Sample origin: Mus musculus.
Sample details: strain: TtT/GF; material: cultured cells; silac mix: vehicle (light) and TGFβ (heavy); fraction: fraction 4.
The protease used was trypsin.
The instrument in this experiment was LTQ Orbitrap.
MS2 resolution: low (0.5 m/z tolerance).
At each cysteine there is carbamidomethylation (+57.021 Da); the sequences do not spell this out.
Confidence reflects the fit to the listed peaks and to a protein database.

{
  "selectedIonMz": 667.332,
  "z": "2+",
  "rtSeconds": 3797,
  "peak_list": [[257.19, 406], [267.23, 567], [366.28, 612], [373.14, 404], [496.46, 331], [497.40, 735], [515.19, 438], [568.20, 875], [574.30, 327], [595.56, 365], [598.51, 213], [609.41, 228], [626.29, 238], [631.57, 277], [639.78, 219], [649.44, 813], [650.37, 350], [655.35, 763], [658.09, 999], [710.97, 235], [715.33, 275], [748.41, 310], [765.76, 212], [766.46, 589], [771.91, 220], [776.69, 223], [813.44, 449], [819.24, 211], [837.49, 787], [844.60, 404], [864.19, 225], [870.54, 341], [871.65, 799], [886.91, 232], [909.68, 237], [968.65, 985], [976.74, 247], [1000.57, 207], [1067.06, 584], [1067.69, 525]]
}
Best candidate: GEFEGFVAMVNK(+6) (confidence 99%)
Mods: a heavy SILAC label on K12; Molecular formula: C54[13C]6H90N14O18S; Calculated monoisotopic mass: 1332.6480 Da; Intensity explained: 46%; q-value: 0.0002; Order not fixed by the main ion series: G1-F3, G5-V7, N11-K12
Interpreted peaks:
* 267.23 = y2
* 366.28 = y3
* 497.40 = y4
* 568.20 = y5
* 658.09 = precursor-18^2
* 748.41 = b7-18
* 766.46 = b7
* 837.49 = b8
* 871.65 = y8
* 968.65 = b9
* 1000.57 = y9
* 1067.69 = b10